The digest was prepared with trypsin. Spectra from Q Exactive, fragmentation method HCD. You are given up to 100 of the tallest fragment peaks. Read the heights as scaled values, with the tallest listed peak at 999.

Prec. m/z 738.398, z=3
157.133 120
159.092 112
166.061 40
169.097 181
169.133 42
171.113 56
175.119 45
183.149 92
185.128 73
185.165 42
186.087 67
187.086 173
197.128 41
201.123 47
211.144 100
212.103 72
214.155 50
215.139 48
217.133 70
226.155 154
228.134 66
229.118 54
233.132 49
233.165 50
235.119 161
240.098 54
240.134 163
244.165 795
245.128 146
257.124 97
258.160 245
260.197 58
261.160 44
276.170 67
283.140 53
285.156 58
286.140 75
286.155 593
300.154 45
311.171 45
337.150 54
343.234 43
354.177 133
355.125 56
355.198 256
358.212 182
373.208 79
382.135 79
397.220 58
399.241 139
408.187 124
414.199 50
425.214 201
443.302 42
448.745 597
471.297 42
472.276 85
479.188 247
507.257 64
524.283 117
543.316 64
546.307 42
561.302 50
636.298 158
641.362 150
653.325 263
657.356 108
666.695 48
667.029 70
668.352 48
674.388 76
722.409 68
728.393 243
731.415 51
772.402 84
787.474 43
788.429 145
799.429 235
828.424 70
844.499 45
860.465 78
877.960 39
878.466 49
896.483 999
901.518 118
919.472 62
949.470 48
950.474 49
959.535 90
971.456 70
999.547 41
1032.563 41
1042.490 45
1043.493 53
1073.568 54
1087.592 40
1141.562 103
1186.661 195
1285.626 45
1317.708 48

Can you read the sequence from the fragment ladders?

The uncharged mass of the precursor at m/z 738.398 (3+) is 2212.172 Da.

y ions read from the C-terminal end; the starting point is water plus a proton (19.018):
y2 244.165: +225.147 = a gap that could be K + P
y3 373.208: +129.043 = E
y4 472.276: +99.068 = V
y5 543.316: +71.040 = A
y6 657.356: +114.040 = N
y7 728.393: +71.037 = A
y8 799.429: +71.036 = A
y9 896.483: +97.054 = P
y? 1141.562: +245.079 = a gap that could be M + N
Delta mass, final y ion to intact peptide (MH+): 1071.62 = unidentified residues

b ions read from the N-terminal end; the starting point is a proton (1.007):
b2 286.155: +285.148 = a gap that could be E + R, or V + W
b3 399.241: +113.086 = L/I
b4 546.307: +147.066 = F
b? 860.465: +314.158 = a gap that could be K + W
b? 959.535: +99.070 = V
b? 1186.661: +227.126 = a gap that could be A + R, or L/I + N, or Q + V
b? 1317.708: +131.047 = M

The complement of y 1141.562 lies 113.09 from b 959.535: L/I
The complement of y 1141.562 lies 114.04 from b 1186.661: maybe N, or G + G

The steps fix [285.148 Da]LF[314.158 Da]VL[114.04 Da]MPAANAVE[225.147 Da], where a mass stands for residues that they leave open. L stands for leucine or isoleucine, which have the same mass.

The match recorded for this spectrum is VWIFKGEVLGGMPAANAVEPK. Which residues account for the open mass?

Gap 285.148 -> VW (285.148)
Gap 314.158 -> KGE (314.159)
Gap 114.04 -> GG (114.043)
Gap 225.147 -> PK (225.148)
Calculated mass 2212.171 Da; observed 2212.172 Da.

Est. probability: 0.99
Ion assignments:
  159.092 Imm-W
  169.097 internal PA
  171.113 internal LG
  186.087 internal AN
  201.123 internal EV-CO
  226.155 y2-H2O
  228.134 internal LGG
  229.118 internal EV
  233.165 internal IF-CO
  240.134 internal PAA
  244.165 y2
  257.124 internal AAN
  258.160 a2
  261.160 internal IF
  276.170 internal FK
  285.156 internal NAV
  286.140 internal GEV
  286.155 b2
  300.154 internal AVE
  354.177 internal PAAN
  355.198 y3-H2O
  373.208 y3
  399.241 b3
  414.199 internal NAVE
  425.214 internal PAANA
  448.745 y9 2+
  472.276 y4
  524.283 internal PAANAV
  543.316 y5
  546.307 b4
  657.356 y6
  668.352 y14-H2O 2+
  728.393 y7
  799.429 y8
  860.465 b7
  878.466 y9-H2O
  896.483 y9
  959.535 b8
  1141.562 y12
  1186.661 b11
  1317.708 b12